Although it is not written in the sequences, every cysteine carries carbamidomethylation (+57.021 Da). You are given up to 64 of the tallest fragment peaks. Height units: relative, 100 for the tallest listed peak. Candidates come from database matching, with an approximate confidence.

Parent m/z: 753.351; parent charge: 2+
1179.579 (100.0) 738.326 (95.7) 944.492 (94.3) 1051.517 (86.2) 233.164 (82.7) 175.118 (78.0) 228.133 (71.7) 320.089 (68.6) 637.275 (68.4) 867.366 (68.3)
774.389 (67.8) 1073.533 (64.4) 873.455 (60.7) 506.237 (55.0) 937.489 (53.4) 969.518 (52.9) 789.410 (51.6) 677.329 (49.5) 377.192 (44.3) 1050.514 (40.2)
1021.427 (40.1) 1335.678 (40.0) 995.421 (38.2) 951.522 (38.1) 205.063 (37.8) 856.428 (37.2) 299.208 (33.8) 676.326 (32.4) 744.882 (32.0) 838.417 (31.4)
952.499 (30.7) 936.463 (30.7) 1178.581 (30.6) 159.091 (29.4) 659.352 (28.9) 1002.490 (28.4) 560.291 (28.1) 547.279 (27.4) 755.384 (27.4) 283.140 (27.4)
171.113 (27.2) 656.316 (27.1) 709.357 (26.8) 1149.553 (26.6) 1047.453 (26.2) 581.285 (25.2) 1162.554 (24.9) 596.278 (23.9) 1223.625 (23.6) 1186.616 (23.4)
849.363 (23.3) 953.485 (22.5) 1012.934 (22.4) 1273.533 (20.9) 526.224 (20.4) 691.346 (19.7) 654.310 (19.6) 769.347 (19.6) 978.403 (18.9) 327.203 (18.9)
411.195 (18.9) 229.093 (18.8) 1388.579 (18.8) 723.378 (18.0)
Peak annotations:
- 944.492: y8
- 175.118: y1
- 320.089: b3
- 774.389: y6
- 1073.533: y9
- 873.455: y7
- 205.063: b2
- 856.428: y7-NH3
- 159.091: imm(W)
- 560.291: y4
- 1186.616: y10
Top hit: M(ox)GDLEAVDVAQWR (99%)
Modifications: oxidation on M1
Calculated mass: 1504.6980 Da
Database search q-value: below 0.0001
Measured neutral mass: 1504.687 Da
Stretches of unproven order: M1-G2, D8-V9, A10-W12
Likely co-fragmented peptide: FLSNGHVTIPGQQDKDMFQETMEAMR, 4+, precursor 753.35. Ions: y3 377.192, y4 506.237, y5 637.275, b6 656.316, y6 738.326, b7 755.384, y7 867.366, b9 969.518, y8 995.421, y10 1273.533

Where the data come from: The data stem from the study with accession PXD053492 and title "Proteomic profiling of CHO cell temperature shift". The analysed material came from Cricetulus griseus. Experimental condition: strain: CHO-K1 (monoclonal antibody producing); material: cells; medium: SFM-II; treatment: temperature shift to 31 °C. Digestion: trypsin. Mass spectrometer Orbitrap Eclipse, fragmentation HCD.